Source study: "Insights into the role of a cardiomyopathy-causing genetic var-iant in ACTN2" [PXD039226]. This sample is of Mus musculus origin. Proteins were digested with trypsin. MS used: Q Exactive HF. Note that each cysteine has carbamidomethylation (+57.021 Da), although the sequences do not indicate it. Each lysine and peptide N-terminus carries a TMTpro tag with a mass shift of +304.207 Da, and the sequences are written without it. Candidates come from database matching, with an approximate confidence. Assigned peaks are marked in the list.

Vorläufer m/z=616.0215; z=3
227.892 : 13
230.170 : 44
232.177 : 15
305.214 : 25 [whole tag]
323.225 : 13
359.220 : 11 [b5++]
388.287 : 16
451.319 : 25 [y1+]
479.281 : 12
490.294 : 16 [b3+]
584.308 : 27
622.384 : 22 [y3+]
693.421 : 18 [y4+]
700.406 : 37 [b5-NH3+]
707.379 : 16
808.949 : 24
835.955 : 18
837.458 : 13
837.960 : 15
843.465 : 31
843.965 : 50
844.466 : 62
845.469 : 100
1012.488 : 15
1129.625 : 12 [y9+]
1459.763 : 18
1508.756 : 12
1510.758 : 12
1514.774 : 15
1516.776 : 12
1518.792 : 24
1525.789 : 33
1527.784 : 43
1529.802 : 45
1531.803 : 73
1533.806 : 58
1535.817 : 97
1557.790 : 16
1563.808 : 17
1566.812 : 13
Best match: GGAARPNGPAAGNK
Est. probability: 0.90
Runners-up: -
Formula: C66[13C]14H134N22[15N]4O23
Calculated mass: 1845.0466 Da
Precursor mass error: -2.1 ppm
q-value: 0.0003
Source protein: Ras-related protein Rab-5C (Rab5c, P35278)
Location: 5-18
Residues the ladder does not order: G1-A3, A4-R5, P6-A10, G12-N13